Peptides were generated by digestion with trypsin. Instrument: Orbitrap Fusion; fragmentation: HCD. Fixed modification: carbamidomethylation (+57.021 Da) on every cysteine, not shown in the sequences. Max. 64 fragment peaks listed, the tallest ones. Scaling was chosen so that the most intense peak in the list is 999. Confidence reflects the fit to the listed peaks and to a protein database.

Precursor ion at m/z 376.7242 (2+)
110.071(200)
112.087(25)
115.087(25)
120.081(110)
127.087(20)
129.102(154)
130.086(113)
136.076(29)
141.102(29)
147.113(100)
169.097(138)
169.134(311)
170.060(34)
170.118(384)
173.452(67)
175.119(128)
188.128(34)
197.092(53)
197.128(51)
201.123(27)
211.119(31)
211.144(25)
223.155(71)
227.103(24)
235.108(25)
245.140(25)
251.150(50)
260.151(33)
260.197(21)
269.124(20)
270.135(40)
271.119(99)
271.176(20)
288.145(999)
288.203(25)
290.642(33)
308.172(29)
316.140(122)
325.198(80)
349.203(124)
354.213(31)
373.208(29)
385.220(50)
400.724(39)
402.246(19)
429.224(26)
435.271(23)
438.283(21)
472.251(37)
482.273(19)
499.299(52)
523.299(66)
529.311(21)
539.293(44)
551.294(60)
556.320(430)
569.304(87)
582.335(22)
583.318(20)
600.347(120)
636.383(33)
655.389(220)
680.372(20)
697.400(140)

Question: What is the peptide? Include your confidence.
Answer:
#1 PVGPNIR | 99%

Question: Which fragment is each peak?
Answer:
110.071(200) unassigned
112.087(25) immonium R-NH3
115.087(25) unassigned
120.081(110) unassigned
127.087(20) unassigned
129.102(154) unassigned
130.086(113) unassigned
136.076(29) unassigned
141.102(29) unassigned
147.113(100) unassigned
169.097(138) unassigned
169.134(311) a2
170.060(34) unassigned
170.118(384) unassigned
173.452(67) unassigned
175.119(128) y1
188.128(34) unassigned
197.092(53) unassigned
197.128(51) b2
201.123(27) unassigned
211.119(31) unassigned
211.144(25) unassigned
223.155(71) unassigned
227.103(24) unassigned
235.108(25) unassigned
245.140(25) unassigned
251.150(50) unassigned
260.151(33) unassigned
260.197(21) unassigned
269.124(20) int GPN
270.135(40) unassigned
271.119(99) unassigned
271.176(20) y2-NH3
288.145(999) unassigned
288.203(25) y2
290.642(33) unassigned
308.172(29) unassigned
316.140(122) unassigned
325.198(80) unassigned
349.203(124) unassigned
354.213(31) unassigned
373.208(29) unassigned
385.220(50) y3-NH3
400.724(39) unassigned
402.246(19) y3
429.224(26) unassigned
435.271(23) unassigned
438.283(21) unassigned
472.251(37) unassigned
482.273(19) y4-NH3
499.299(52) y4
523.299(66) unassigned
529.311(21) unassigned
539.293(44) y5-NH3
551.294(60) unassigned
556.320(430) y5
569.304(87) unassigned
582.335(22) unassigned
583.318(20) unassigned
600.347(120) unassigned
636.383(33) unassigned
655.389(220) y6
680.372(20) unassigned
697.400(140) unassigned

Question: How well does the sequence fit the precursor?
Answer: The computed m/z is 376.7243; the error is therefore -0.3 ppm.